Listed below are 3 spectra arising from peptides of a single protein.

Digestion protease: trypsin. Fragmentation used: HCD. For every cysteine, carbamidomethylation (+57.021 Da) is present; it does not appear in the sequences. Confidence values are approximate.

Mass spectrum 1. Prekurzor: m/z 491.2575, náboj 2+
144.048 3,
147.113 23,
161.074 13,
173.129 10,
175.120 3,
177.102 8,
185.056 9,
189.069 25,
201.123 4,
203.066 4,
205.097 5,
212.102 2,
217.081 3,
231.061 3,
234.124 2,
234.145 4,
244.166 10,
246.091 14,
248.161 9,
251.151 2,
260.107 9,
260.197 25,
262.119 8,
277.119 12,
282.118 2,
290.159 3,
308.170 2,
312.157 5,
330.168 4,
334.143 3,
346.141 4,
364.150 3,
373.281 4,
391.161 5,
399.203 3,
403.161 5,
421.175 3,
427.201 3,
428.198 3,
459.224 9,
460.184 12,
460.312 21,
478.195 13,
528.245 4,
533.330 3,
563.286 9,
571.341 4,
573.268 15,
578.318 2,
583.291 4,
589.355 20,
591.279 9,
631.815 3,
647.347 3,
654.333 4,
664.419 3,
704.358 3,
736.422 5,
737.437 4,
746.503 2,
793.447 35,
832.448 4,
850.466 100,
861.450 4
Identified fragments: {"y8": 850.47, "y7": 793.45, "y2": 260.20, "b2": 189.07, "y1": 147.11, "y4": 460.31, "y5": 589.36, "b3": 246.09, "a2": 161.07, "internal FE": 277.12, "internal SI-CO": 173.13, "internal GF-CO": 177.10, "internal GGF": 262.12, "internal GGFE": 391.16, "internal GF": 205.10, "internal ESI-H2O": 312.16, "y6": 736.42, "internal FES-H2O": 346.14, "internal SI": 201.12, "internal ESI": 330.17, "y8-H2O": 832.45, "y5-H2O": 571.34, "y3": 373.28, "internal ES": 217.08, "internal GFES": 421.18, "internal FES": 364.15}
Peptide matches:
  MGGFESILK 99%

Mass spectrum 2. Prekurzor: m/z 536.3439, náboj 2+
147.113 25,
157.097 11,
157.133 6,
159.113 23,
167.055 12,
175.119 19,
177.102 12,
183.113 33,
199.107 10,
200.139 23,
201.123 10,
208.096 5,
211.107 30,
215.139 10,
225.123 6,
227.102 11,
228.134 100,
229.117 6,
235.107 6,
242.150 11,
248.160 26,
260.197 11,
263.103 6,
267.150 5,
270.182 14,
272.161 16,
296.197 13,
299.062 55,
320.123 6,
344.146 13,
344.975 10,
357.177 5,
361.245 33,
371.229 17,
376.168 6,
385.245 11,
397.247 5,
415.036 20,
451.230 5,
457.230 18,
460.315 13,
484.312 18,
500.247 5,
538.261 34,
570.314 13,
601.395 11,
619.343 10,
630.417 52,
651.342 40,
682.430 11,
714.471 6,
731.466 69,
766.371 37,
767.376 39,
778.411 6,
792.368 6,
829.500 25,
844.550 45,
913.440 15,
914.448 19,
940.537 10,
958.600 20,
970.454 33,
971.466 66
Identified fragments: {"b2": 228.13, "y7": 731.47, "y6": 630.42, "y8": 844.55, "y3": 361.25, "b2-NH3": 211.11, "y2": 248.16, "y1": 147.11, "a2": 200.14, "y9": 958.60, "internal TGLV": 371.23, "internal LTG": 272.16, "internal GLV": 270.18, "y4": 460.32, "internal LTGL": 385.25}
Peptide matches:
  LNLTGLVLTK 99%
Likely co-fragmented peptide: VGFDLSFER, 2+, precursor 535.27. Ions: b2 157.10, y1 175.12, y3 451.23, y4 538.26, y5 651.34, y6 766.37, y7 913.44

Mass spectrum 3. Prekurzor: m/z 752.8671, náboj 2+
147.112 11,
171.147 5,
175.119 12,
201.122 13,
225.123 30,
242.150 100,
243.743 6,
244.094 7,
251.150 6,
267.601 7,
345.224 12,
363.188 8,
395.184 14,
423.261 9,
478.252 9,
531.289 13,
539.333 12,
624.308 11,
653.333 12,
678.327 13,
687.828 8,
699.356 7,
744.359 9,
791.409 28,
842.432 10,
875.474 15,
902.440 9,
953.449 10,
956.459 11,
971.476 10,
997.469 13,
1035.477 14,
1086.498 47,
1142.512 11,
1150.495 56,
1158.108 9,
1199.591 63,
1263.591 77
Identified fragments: {"b2": 242.15, "y11": 1263.59, "y11-CH4SO": 1199.59, "y10": 1150.50, "b2-NH3": 225.12, "y7": 791.41, "y9": 1035.48, "y5": 531.29, "y6": 678.33, "y3": 345.22, "y1": 175.12, "b10-H2O": 1142.51, "y9-CH4SO": 971.48, "y8-CH4SO": 842.43, "prec-NH3++": 744.36}
Peptide matches:
  LQIDEDLM[Oxidation]GELGR 99%

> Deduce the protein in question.
Signal recognition particle protein (srp54, Q6ML93, Bdellovibrio bacteriovorus).

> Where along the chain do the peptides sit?
LQIDEDLMGELGR (201-213), LNLTGLVLTK (246-255), MGGFESILK (349-357).

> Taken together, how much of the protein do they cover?
32 of 450 residues; coverage 7%.